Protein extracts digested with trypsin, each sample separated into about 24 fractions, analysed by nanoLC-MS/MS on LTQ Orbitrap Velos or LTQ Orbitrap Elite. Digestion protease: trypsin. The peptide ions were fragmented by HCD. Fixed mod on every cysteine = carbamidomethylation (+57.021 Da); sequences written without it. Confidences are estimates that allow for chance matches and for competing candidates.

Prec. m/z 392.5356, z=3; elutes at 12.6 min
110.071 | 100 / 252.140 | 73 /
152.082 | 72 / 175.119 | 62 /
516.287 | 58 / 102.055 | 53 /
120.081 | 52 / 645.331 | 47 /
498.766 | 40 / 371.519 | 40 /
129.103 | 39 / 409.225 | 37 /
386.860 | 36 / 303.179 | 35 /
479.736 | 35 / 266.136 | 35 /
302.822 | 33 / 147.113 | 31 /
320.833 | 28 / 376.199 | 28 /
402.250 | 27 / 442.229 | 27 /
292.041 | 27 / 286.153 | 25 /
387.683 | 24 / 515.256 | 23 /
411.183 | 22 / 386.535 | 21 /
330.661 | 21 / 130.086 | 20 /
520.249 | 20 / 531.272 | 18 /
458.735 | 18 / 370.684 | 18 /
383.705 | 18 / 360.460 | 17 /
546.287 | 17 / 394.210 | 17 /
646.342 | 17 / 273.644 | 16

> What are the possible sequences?
#1 (+42.01)-HLTHENVQR	confident

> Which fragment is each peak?
175.119 y(1) | 303.179 y(2) | 402.250 y(3) | 516.287 y(4) | 645.331 y(5) | 442.229 y(7)++ | 498.766 y(8)++ | 394.210 b(3) | 531.272 b(4) | 266.136 b(4)++ | 330.661 b(5)++ | 387.683 b(6)++ | 286.153 y(2)-NH3 | 376.199 b(3)-H2O | 152.082 a(1) | 386.535 parent-H2O+++ | 386.860 parent-NH3+++ | 102.055 imm(E) | 110.071 imm(H)

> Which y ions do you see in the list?
y1, y2, y3, y4, y5, y7 and y8.

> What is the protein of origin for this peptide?
Splicing factor 3A subunit 3 (SF3A3, Q12874), residues 339 to 347.